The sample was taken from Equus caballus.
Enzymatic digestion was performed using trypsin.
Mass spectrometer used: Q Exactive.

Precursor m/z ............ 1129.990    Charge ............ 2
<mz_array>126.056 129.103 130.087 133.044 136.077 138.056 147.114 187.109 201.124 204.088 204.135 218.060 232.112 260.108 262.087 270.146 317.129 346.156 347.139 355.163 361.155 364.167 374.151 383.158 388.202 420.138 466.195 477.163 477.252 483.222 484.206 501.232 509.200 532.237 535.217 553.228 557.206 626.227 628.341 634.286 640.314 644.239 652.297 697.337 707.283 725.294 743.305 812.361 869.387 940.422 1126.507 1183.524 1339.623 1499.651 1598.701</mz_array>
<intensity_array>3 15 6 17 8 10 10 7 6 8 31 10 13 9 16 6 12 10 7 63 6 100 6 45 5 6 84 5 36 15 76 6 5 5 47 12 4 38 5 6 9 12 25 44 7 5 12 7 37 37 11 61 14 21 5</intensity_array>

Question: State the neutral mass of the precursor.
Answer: The calculation (m/z − 1.00728) × 2 returns 2257.965 Da.

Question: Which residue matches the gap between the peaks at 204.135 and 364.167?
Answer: A residue mass of 160.031, that of cysteine (C) with carbamidomethylation, matches the observed gap of 160.032.

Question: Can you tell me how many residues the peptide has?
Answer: The peptide has 21 residues.

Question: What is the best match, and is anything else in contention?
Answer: QGDVTC(+57.02)VC(+57.02)GVGWAGDGYIC(+57.02)GK
Certainty: very strong, 99%

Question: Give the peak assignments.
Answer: 129.10 -> y1-H2O, 130.09 -> y1-NH3, 133.04 -> imm. C(cam), 136.08 -> imm. Y, 147.11 -> y1, 187.11 -> y2-NH3, 201.12 -> int VT, 204.14 -> y2, 218.06 -> int C(+57.02)G, 232.11 -> int C(+57.02)V-CO, 260.11 -> int C(+57.02)V, 262.09 -> int TC(+57.02), 317.13 -> int VC(+57.02)G, 346.16 -> y3-H2O, 347.14 -> y3-NH3, 361.16 -> int VTC(+57.02), 364.17 -> y3, 374.15 -> int C(+57.02)GVG, 383.16 -> b4-NH3, 420.14 -> int C(+57.02)VC(+57.02), 477.16 -> int C(+57.02)VC(+57.02)G, 477.25 -> y4, 483.22 -> b5-H2O, 484.21 -> b5-NH3, 501.23 -> b5, 640.31 -> y5, 644.24 -> b6-NH3, 697.34 -> y6, 743.31 -> b7-NH3, 812.36 -> y7, 869.39 -> y8, 940.42 -> y9, 1126.51 -> y10, 1183.52 -> y11, 1339.62 -> y13, 1499.65 -> y14

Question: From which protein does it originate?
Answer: Thrombospondin-4 (THBS4, F7E0P3), residues 443 to 463.